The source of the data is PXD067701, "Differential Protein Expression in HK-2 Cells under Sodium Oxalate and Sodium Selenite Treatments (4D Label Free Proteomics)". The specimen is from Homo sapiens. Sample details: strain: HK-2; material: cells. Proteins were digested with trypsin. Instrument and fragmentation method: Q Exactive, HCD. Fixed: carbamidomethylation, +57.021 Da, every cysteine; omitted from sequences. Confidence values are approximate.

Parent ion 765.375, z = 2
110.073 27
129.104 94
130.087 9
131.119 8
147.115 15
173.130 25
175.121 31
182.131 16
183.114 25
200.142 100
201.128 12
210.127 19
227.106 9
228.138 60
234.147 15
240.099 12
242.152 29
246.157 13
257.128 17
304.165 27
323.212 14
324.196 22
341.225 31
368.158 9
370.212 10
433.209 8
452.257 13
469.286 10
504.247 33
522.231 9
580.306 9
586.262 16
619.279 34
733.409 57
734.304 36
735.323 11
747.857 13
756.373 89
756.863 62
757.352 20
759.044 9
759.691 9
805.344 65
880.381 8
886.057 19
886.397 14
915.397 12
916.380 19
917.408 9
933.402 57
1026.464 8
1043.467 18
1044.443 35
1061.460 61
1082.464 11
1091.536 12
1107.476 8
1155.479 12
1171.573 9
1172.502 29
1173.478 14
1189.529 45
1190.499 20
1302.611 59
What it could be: {"QVLQQQADDAEER": "99%"}
Modifications: none; Theoretical neutral mass: 1528.7118 Da; Share of listed intensity explained: 65%; Bonds covered: 11 of 12; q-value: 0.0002; Order not fixed by the main ion series: Q1-V2
Fragment assignments:
200.142 → a2
756.373 → prec-H2O 2+
805.344 → y7
756.863 → prec-NH3 2+
1061.460 → y9
228.138 → b2
1302.611 → y11
933.402 → y8
1189.529 → y10
734.304 → y6
1044.443 → y9-NH3
619.279 → y5
504.247 → y4
341.225 → b3
175.121 → y1
242.152 → int(LQ)
1172.502 → y10-NH3
304.165 → y2
324.196 → b3-NH3
210.127 → b2-H2O
916.380 → y8-NH3
257.128 → int(QQ)
586.262 → y10-H2O 2+
323.212 → b3-H2O
452.257 → b4-NH3
915.397 → y8-H2O
469.286 → b4
370.212 → int(LQQ)
522.231 → y9-H2O 2+
433.209 → y3